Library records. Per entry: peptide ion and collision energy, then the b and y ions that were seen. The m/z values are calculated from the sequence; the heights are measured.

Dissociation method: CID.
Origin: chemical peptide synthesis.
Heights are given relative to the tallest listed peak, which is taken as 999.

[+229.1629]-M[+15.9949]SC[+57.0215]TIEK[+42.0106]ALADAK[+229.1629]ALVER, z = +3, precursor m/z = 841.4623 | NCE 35
304.1616 20 y2
377.2056 50 b1
403.2299 30 y3
464.2376 90 b2
472.8082 30 y6^2+
508.3267 999 y7^2+
516.3140 20 y4
565.8402 40 y8^2+
569.2777 40 b7^2+
587.3511 70 y5
601.3588 60 y9^2+
604.7963 40 b8^2+
624.2683 30 b3
657.9008 50 y10^2+
661.3383 70 b9^2+
693.4193 80 y11^2+
696.8569 10 b10^2+
725.3160 50 b4
754.3703 30 b11^2+
778.4721 270 y12^2+
789.8889 120 b12^2+
899.5354 50 y14^2+
944.6090 50 y6
950.0593 40 y15^2+
967.4426 80 b6
968.5178 130 b13^2+
1004.0364 30 b14^2+
1015.6461 130 y7
1030.0746 90 y16^2+
1060.5784 90 b15^2+
1073.5906 240 y17^2+
1110.1127 60 b16^2+
1130.6731 90 y8
1137.5481 30 b7
1174.6339 280 b17^2+
1201.7102 90 y9
1208.5852 50 b8
1314.7943 40 y10
1321.6693 20 b9
1385.8314 30 y11
1392.7064 10 b10
1507.7334 80 b11

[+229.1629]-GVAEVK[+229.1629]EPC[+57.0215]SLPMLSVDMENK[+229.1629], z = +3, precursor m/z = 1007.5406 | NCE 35
287.1917 10 b1
376.2757 110 y1
386.2601 70 b2
457.2972 60 b3
490.3187 150 y2
521.8367 120 b6^2+
582.8102 10 y8^2+
586.3398 549 b4
619.3613 90 y3
634.8843 70 b8^2+
685.4082 80 b5
696.8569 30 y10^2+
714.8997 240 b9^2+
750.4017 480 y4
753.3989 40 y11^2+
758.4157 529 b10^2+
814.9578 999 b11^2+
863.4841 100 b12^2+
865.4287 320 y5
876.9302 30 y13^2+
925.4566 60 y14^2+
929.0043 240 b13^2+
964.4971 180 y6
985.5464 180 b14^2+
989.9779 60 y15^2+
1029.0624 130 b15^2+
1042.6661 80 b6
1051.5292 360 y7
1078.5966 40 b16^2+
1136.1101 400 b17^2+
1164.6132 160 y8
1168.6068 100 y16^2+
1171.7087 230 b7
1201.6304 40 b18^2+
1218.1411 60 y17^2+
1266.1516 60 b19^2+
1268.7615 10 b8
1282.6624 50 y18^2+
1295.6537 50 y9
1318.1809 40 y19^2+
1323.1731 60 b20^2+
1367.7151 30 y20^2+
1392.7064 709 y10
1428.7921 20 b9
1505.7905 30 y11
1515.8241 20 b10
1592.8225 40 y12
1628.9082 110 b11
1849.9059 80 y14
1857.0015 20 b13

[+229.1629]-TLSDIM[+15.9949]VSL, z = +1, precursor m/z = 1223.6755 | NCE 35
444.3019 70 b2
531.3340 80 b3
646.3609 999 b4
759.4450 639 b5
893.4648 10 y8
906.4804 549 b6
1005.5488 799 b7
1092.5808 410 b8

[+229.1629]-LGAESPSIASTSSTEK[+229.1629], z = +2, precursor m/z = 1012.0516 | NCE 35
343.2543 110 b1
376.2757 300 y1
400.2757 200 b2
471.3128 230 b3
505.3183 100 y2
600.3555 829 b4
606.3660 90 y3
668.8615 80 y11^2+
687.3875 659 b5
693.3980 160 y4
780.4301 240 y5
784.4402 20 b6
871.4723 170 b7
881.4777 190 y6
968.5098 400 y7
984.5563 360 b8
1039.5469 629 y8
1055.5934 290 b9
1142.6255 140 b10
1152.6310 160 y9
1239.6630 130 y10
1243.6731 50 b11
1330.7052 50 b12
1336.7157 999 y11
1417.7372 60 b13
1423.7478 689 y12
1518.7849 30 b14
1552.7904 190 y13
1623.8275 80 y14
1647.8275 230 b15
1680.8490 290 y15

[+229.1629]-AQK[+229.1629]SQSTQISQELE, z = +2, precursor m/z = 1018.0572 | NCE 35
301.2073 10 b1
429.2659 10 b2
595.3507 20 b7^2+
605.2777 10 y5
659.3800 350 b8^2+
715.9220 390 b9^2+
718.3618 10 y6
759.4380 200 b10^2+
786.5238 70 b3
823.4673 350 b11^2+
846.4203 40 y7
873.5558 80 b4
887.9886 999 b12^2+
944.5306 579 b13^2+
947.4680 40 y8
1001.6144 80 b5
1088.6465 40 b6
1189.6941 50 b7
1317.7527 70 b8
1430.8368 90 b9
1517.8688 50 b10
1606.8485 10 y12

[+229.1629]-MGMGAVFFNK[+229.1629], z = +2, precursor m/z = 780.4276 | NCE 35
361.2107 190 b1
376.2757 300 y1
418.2321 260 b2
490.3187 240 y2
549.2726 260 b3
606.2941 300 b4
637.3871 440 y3
677.3312 999 b5
784.4555 100 y4
883.5239 370 y5
923.4680 350 b7
954.5610 120 y6
1011.5825 450 y7
1070.5365 190 b8
1142.6229 120 y8
1184.5793 190 b9
1199.6444 410 y9

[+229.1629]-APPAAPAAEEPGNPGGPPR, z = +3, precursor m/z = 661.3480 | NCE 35
272.1717 10 y2
290.6637 10 y6^2+
301.2073 90 b1
369.2245 280 y3
376.1959 80 y8^2+
398.2601 30 b2
424.7223 470 y9^2+
426.2459 70 y4
483.2674 30 y5
489.2436 130 y10^2+
495.3128 30 b3
553.7649 50 y11^2+
566.3500 110 b4
580.3202 599 y6
589.2834 90 y12^2+
624.8020 110 y13^2+
637.3871 939 b5
673.3284 170 y14^2+
694.3631 110 y7
708.8469 20 y15^2+
734.4398 30 b6
744.3655 40 y16^2+
751.3846 40 y8
792.8919 10 y17^2+
805.4769 110 b7
841.4183 30 y18^2+
848.4373 999 y9
876.5141 150 b8
977.4799 150 y10
1005.5566 100 b9
1106.5225 50 y11
1134.5992 350 b10
1177.5596 10 y12

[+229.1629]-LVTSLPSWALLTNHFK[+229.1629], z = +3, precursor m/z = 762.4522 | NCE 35
343.2543 43 b1
376.2757 21 y1
387.7266 43 y4^2+
442.3227 11 b2
494.7925 193 y6^2+
543.3704 247 b3
586.8531 64 y8^2+
660.4031 655 y3
723.4088 32 y10^2+
743.4865 999 b5
771.9351 150 y11^2+
774.4460 473 y4
840.5392 54 b6
871.9932 21 y13^2+
875.4937 849 y5
882.0063 505 b14^2+
922.5170 247 y14^2+
927.5712 247 b7
955.5405 150 b15^2+
972.0512 236 y15^2+
988.5778 344 y6
1101.6617 161 y7
1113.6505 64 b8
1172.6989 75 y8
1184.6876 269 b9
1297.7717 193 b10
1358.7782 11 y9
1410.8558 129 b11
1445.8103 11 y10
1511.9034 54 b12
1542.8630 54 y11
1625.9464 64 b13

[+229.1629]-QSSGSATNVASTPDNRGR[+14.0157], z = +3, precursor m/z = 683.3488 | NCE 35
201.6322 20 y3^2+
246.1561 30 y2
258.6537 999 y4^2+
316.1672 50 y5^2+
358.2288 100 b1
364.6935 200 y6^2+
402.2572 50 y3
445.2608 40 b2
458.7334 50 y8^2+
494.2520 60 y9^2+
516.3001 120 y4
532.2928 150 b3
543.7861 30 y10^2+
589.3143 70 b4
600.8076 60 y11^2+
631.3270 100 y5
651.3315 370 y12^2+
676.3463 40 b5
686.8500 40 y13^2+
728.3798 210 y6
730.3660 50 y14^2+
747.3834 140 b6
758.8768 50 y15^2+
802.3928 90 y16^2+
829.4275 20 y7
845.9088 150 y17^2+
848.4312 110 b7
901.9451 110 b16^2+
916.4595 100 y8
930.4559 180 b17^2+
962.4741 230 b8
987.4966 80 y9
1061.5425 80 b9
1132.5796 60 b10
1219.6116 30 b11
1320.6593 50 b12
1532.7390 290 b14

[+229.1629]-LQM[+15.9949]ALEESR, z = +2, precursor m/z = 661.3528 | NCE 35
262.1510 729 y2
343.2543 170 b1
391.1936 290 y3
471.3128 140 b2
520.2361 50 y4
618.3483 100 b3
633.3203 200 y5
689.3854 100 b4
704.3574 100 y6
802.4694 190 b5
851.3928 70 y7
931.5120 430 b6
979.4513 160 y8
1060.5546 999 b7
1147.5867 100 b8